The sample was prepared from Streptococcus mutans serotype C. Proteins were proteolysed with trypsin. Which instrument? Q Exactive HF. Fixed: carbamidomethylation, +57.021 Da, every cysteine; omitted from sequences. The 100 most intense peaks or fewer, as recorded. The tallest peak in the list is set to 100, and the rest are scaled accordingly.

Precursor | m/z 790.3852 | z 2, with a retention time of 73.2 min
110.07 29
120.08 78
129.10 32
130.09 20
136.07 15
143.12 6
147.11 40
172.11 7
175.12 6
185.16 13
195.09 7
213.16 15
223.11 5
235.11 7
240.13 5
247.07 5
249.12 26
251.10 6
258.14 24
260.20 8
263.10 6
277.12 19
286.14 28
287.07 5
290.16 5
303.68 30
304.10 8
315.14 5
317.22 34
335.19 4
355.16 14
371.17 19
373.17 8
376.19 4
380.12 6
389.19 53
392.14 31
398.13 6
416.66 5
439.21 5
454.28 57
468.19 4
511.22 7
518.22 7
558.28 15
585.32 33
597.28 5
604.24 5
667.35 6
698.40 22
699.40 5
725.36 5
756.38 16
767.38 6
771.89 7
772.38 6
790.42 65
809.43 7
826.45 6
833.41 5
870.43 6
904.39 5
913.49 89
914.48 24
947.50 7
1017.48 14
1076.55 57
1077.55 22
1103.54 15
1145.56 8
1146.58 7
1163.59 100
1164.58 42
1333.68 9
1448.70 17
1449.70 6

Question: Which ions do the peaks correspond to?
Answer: 110.07: immonium H; 129.10: y1-H2O; 130.09: y1-NH3; 136.07: immonium Y; 147.11: y1; 195.09: internal HG; 223.11: internal SY-CO; 240.13: internal GLS-H2O; 247.07: b2; 251.10: internal SY; 258.14: internal GLS; 260.20: y2; 286.14: internal N[Deamidated]GL; 287.07: b3-NH3; 304.10: b3; 317.22: y3; 373.17: internal N[Deamidated]GLS; 439.21: internal LMHG; 454.28: y4; 585.32: y5; 667.35: y12^2; 698.40: y6; 699.40: y6 isotope; 809.43: y7-NH3; 826.45: y7; 913.49: y8; 914.48: y8 isotope; 1076.55: y9; 1077.55: y9 isotope; 1163.59: y10; 1164.58: y10 isotope; 1333.68: y12; 1448.70: y13; 1449.70: y13 isotope

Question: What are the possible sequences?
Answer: MN[Deamidated]GLSYSQLMHGLK, 0.98

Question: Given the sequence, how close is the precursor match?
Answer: Calculated m/z 790.3840 implies an error of +1.5 ppm.